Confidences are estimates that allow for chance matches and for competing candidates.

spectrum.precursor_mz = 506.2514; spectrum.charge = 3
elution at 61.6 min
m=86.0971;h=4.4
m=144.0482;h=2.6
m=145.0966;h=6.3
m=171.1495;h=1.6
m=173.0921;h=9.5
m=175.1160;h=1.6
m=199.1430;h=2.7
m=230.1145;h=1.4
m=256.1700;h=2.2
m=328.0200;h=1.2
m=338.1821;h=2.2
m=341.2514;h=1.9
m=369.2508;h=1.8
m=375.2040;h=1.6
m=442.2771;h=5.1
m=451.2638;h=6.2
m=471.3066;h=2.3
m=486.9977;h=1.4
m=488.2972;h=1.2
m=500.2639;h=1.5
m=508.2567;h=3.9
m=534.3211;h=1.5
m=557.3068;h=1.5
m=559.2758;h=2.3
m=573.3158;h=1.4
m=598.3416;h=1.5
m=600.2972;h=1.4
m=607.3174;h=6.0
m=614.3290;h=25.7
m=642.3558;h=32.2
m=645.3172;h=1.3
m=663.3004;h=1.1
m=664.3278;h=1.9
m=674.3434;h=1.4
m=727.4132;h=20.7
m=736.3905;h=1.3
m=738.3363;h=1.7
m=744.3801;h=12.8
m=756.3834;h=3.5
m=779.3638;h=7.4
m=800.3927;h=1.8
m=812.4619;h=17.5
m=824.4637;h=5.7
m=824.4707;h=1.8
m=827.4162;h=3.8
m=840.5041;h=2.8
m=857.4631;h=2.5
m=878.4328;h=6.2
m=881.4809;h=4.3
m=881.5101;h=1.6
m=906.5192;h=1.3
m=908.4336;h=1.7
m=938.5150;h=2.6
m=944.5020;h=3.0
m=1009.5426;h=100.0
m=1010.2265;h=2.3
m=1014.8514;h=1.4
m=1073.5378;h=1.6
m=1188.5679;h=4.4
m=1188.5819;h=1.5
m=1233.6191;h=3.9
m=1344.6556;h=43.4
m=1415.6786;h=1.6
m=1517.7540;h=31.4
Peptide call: TAGVDESIHVFEGR, secure
Modified residues: none | Formula: C65H101N19O23 | Monoisotopic mass: 1515.7318 Da | Mass error: +0.4 ppm | Explained intensity: 24% | Backbone bonds with an ion: 11 of 13 | Organism: Pseudomonas fluorescens | Neutral mass: 1515.732 Da
Interpreted peaks:
m/z 86.0971: imm. L/I
m/z 145.0966: a_2
m/z 173.0921: b_2
m/z 175.1160: y_1
m/z 230.1145: b_3
m/z 338.1821: int. SIH
m/z 508.2567: y_4
m/z 607.3174: y_5
m/z 664.3278: y_12-NH3++
m/z 744.3801: y_6
m/z 857.4631: y_7
m/z 944.5020: y_8
m/z 1073.5378: y_9
m/z 1188.5679: y_10
m/z 1344.6556: y_12
m/z 1415.6786: y_13

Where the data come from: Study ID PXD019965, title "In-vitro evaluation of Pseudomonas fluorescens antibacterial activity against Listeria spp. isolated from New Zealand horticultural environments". The sample analysed here came from Pseudomonas fluorescens. Proteolysis was carried out with trypsin. The data come from TripleTOF 6600.